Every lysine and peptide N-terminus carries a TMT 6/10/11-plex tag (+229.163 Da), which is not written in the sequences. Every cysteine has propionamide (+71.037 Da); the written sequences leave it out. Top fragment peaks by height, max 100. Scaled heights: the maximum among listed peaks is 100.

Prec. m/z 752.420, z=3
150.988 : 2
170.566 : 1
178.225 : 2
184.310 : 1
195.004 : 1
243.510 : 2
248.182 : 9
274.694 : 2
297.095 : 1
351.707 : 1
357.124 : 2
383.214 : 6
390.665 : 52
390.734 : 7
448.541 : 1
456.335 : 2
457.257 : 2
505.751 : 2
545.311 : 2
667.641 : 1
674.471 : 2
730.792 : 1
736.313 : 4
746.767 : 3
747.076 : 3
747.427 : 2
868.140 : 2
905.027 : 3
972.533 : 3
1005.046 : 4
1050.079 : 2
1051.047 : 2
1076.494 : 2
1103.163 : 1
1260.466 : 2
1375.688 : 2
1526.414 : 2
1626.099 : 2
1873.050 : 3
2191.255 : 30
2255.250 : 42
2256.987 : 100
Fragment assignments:
383.214  y3+
456.335  b2+
1873.050  b14+
972.533  b15++
2255.250  prec+
Leading candidate: LLQPEDLRHVLVDDAHR, probability 0.60
Precursor neutral mass: 2254.238 Da

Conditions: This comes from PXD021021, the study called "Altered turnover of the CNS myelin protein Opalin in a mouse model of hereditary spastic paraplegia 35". Source organism: Mus musculus. Sample conditions: material: brain myelin; mixed conditions: wild type and FA2H knockout at 6, 13 and 17 months. Protease: trypsin. Instrument | LTQ Orbitrap Velos. Fragment m/z values are singly charged equivalents where a charge could be assigned, and as recorded otherwise.